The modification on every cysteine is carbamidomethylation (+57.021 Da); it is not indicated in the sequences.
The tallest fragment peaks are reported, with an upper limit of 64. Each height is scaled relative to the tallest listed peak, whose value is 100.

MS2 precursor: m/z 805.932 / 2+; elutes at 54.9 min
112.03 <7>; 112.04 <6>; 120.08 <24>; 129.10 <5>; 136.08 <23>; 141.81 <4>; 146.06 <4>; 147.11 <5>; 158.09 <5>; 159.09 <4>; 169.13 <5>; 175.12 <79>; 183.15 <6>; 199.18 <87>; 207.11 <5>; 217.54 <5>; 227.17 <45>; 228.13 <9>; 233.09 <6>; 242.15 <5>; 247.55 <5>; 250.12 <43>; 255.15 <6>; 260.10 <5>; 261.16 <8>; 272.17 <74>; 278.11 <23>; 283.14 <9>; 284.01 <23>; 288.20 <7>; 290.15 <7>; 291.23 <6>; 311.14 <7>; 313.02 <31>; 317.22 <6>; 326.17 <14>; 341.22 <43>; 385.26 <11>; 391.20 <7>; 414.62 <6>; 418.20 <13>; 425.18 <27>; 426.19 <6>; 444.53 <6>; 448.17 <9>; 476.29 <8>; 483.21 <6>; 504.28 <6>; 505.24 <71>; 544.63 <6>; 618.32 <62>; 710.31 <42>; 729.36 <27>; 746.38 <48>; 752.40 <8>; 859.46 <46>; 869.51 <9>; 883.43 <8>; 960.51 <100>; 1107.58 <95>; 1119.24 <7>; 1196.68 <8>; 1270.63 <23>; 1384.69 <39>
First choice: LINYFTLQLSQDR (very strong, 99%)
Theoretical neutral mass: 1609.8464 Da
Intensity explained: 72%
Protein's organism: Homo sapiens
Order not shown by the fragments: none
Fragment ions:
112.03 <7> "n/a"; 112.04 <6> "n/a"; 120.08 <24> "immonium F"; 129.10 <5> "n/a"; 136.08 <23> "immonium Y"; 141.81 <4> "n/a"; 146.06 <4> "n/a"; 147.11 <5> "n/a"; 158.09 <5> "y1-NH3"; 159.09 <4> "n/a"; 169.13 <5> "n/a"; 175.12 <79> "y1"; 183.15 <6> "n/a"; 199.18 <87> "a2"; 207.11 <5> "n/a"; 217.54 <5> "n/a"; 227.17 <45> "b2"; 228.13 <9> "internal IN"; 233.09 <6> "n/a"; 242.15 <5> "internal LQ"; 247.55 <5> "n/a"; 250.12 <43> "internal NY-CO"; 255.15 <6> "n/a"; 260.10 <5> "n/a"; 261.16 <8> "n/a"; 272.17 <74> "n/a"; 278.11 <23> "internal NY"; 283.14 <9> "internal YF-CO"; 284.01 <23> "n/a"; 288.20 <7> "n/a"; 290.15 <7> "y2"; 291.23 <6> "n/a"; 311.14 <7> "internal YF"; 313.02 <31> "n/a"; 317.22 <6> "n/a"; 326.17 <14> "n/a"; 341.22 <43> "b3"; 385.26 <11> "n/a"; 391.20 <7> "n/a"; 414.62 <6> "n/a"; 418.20 <13> "y3"; 425.18 <27> "internal NYF"; 426.19 <6> "n/a"; 444.53 <6> "n/a"; 448.17 <9> "n/a"; 476.29 <8> "a4"; 483.21 <6> "n/a"; 504.28 <6> "b4"; 505.24 <71> "y4"; 544.63 <6> "n/a"; 618.32 <62> "y5"; 710.31 <42> "n/a"; 729.36 <27> "y6-NH3"; 746.38 <48> "y6"; 752.40 <8> "b6"; 859.46 <46> "y7"; 869.51 <9> "n/a"; 883.43 <8> "n/a"; 960.51 <100> "y8"; 1107.58 <95> "y9"; 1119.24 <7> "n/a"; 1196.68 <8> "n/a"; 1270.63 <23> "y10"; 1384.69 <39> "y11"

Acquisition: This sample is of Homo sapiens origin. Proteolysis was carried out with trypsin. Acquired with HCD fragmentation.